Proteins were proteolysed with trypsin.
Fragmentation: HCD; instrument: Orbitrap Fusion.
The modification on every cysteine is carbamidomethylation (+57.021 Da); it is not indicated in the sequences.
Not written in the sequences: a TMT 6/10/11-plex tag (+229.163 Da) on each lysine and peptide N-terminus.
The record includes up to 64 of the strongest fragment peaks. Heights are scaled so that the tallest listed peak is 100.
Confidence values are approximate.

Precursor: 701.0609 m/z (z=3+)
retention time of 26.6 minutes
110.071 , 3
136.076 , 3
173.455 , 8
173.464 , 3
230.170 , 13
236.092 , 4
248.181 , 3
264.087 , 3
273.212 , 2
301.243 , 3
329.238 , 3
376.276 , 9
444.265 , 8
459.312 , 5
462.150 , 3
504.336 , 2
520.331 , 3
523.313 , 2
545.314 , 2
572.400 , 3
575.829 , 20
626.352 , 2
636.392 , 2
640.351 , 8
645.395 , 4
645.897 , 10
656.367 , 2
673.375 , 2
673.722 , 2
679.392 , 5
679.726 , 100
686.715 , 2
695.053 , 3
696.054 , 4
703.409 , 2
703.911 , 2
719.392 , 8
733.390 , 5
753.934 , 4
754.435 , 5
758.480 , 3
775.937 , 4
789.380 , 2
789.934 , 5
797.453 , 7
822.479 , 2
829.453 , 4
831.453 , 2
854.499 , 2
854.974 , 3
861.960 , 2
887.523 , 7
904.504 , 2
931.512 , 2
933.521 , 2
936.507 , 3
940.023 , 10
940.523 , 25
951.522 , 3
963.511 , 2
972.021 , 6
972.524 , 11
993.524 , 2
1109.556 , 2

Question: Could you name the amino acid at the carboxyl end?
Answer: Lysine, i.e. K.

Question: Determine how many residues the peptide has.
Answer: A total of 11 residues.

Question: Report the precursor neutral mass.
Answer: That works out to 2100.161 Da: (m/z − 1.00728) × 3.

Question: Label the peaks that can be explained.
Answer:
Y immonium 136.076
tag ion 230.170
a1+ 301.243
b1+ 329.238
y1+ 376.276
b2+ 444.265
y2-CH4SO+ 459.312
y2+ 523.313
y3-CH4SO+ 572.400
b6++ 575.829
y3+ 636.392
b7++ 640.351
int KADE 673.375
p-CH4SO+++ 679.726
p-H2O+++ 695.053
b8++ 733.390
y4-CH4SO+ 758.480
b9++ 789.934
y9-CH4SO++ 797.453
y4+ 822.479
y9++ 829.453
y5-CH4SO+ 887.523
y5-H2O+ 933.521
y5+ 951.522

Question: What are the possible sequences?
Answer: VDYKADEWLM[Oxidation]K (prob. 99%)

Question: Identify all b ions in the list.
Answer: b1, b2, b6, b7, b8 and b9.

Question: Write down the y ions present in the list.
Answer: y1, y2, y3, y4, y5 and y9.